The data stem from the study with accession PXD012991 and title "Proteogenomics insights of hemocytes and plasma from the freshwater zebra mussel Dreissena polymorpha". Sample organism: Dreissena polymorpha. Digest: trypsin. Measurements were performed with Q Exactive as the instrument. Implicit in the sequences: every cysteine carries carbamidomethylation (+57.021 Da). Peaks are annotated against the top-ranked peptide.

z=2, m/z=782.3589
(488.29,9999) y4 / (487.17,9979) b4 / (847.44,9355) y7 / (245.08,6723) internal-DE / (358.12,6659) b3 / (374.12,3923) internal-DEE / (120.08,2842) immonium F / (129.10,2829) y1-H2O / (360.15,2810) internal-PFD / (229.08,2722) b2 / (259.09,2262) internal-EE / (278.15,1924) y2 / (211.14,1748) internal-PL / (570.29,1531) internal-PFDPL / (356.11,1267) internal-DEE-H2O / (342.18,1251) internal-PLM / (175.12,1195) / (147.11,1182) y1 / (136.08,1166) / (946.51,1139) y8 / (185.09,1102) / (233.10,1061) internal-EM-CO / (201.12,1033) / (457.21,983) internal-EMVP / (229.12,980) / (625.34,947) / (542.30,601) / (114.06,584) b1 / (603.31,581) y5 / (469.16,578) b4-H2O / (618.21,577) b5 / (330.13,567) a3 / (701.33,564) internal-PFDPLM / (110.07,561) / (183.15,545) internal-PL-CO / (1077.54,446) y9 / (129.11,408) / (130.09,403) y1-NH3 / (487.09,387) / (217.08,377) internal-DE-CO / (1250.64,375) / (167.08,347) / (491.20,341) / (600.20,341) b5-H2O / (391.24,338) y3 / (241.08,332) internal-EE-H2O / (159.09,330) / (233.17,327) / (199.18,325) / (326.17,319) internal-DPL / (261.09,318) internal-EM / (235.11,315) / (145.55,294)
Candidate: [Acetyl]-ADEEMVPFDPLMK (99%)
Theoretical neutral mass: 1562.6997 Da; Error: +2.3 ppm; Matched intensity: 88%; Cleavages seen: 11 of 12; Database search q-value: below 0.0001; Order not fixed by the main ion series: P7-F8